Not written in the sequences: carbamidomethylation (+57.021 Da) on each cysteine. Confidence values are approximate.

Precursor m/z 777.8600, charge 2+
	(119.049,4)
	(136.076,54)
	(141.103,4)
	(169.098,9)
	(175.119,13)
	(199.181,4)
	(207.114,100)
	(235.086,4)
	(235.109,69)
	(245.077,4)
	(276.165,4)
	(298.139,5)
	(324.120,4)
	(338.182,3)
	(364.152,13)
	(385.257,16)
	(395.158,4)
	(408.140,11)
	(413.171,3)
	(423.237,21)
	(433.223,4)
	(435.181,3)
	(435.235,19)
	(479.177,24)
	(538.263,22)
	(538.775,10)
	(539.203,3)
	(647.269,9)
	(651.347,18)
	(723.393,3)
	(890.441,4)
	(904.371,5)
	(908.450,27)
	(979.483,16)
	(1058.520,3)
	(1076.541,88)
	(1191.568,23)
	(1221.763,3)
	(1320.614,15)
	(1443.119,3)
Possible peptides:
1. AYEDPAQ[Deamidated]GALDFTR 0.99
Molecular formula: C68H99N17O25 | Monoisotopic mass: 1553.6998 Da | Precursor mass error: +3.6 ppm | Bond coverage: 10 of 13 | Organism: Homo sapiens | Observed mass: 1553.705 Da
Assigned peaks:
175.119  y1
276.165  y2
423.237  y3
538.263  y4
651.347  y5
908.450  y8
979.483  y9
1076.541  y10
538.775  y10^2
1191.568  y11
1320.614  y12
235.109  b2
364.152  b3
479.177  b4
647.269  b6
904.371  b9
890.441  y8-H2O
1058.520  y10-H2O
207.114  a2
141.103  internal PA-CO
169.098  internal PA
245.077  internal ED
298.139  internal PAQ[Deamidated]
408.140  internal YED
413.171  internal EDPA
136.076  immonium Y

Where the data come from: Organism(s): Homo sapiens. Precursor fragmentation: HCD.